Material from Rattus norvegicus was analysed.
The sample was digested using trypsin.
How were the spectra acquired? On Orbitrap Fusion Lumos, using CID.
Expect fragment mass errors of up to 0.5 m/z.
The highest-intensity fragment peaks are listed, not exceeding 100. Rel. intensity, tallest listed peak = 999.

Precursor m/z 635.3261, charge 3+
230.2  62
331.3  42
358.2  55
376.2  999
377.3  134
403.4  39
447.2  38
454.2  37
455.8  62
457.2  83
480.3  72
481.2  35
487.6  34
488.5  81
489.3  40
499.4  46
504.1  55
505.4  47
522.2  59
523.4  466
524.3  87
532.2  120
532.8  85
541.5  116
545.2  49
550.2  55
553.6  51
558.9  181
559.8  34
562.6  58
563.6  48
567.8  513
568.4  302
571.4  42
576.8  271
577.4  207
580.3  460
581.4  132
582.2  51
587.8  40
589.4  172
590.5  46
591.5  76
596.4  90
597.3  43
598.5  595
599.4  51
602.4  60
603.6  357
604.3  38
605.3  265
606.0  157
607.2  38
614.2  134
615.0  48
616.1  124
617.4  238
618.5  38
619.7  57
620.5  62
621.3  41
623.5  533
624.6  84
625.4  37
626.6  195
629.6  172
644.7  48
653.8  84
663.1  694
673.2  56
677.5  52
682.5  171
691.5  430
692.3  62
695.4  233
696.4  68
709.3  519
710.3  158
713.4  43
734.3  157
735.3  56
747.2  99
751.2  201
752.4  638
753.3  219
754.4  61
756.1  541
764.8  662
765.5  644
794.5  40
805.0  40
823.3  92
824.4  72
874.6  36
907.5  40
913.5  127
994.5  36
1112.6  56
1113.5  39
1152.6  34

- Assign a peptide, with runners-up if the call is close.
  THQISAAPTSSAGDGFK[TMT6plex] (confidence 99%)

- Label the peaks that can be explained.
  y1-18 (358.2) | y1 (376.2) | y1 M+1 (377.3) | b9^2 (454.2) | b4 (480.3) | y8^2 (499.4) | y2 (523.4) | y2 M+1 (524.3) | b11-18^2 (532.2) | b11^2 (541.5) | b12-18^2 (567.8) | b12^2 (576.8) | y3 (580.3) | y3 M+1 (581.4) | y10-18^2 (589.4) | b13-18^2 (596.4) | y10^2 (598.5) | b13^2 (605.3) | precursor-18^3 (629.6) | b14-18^2 (653.8) | b14^2 (663.1) | b15-18^2 (682.5) | b15^2 (691.5) | y4 (695.4) | y4 M+1 (696.4) | b7 (709.3) | b7 M+1 (710.3) | y5-18 (734.3) | y5 (752.4) | y5 M+1 (753.3) | b16^2 (764.8) | y6 (823.3) | b9 (907.5) | b10 (994.5) | b12 (1152.6)

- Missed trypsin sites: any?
  Missed sites: 0.

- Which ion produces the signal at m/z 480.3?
  The peak at m/z 480.3 is assigned to b4, which represents the first 4 residues (THQI), charge 1+.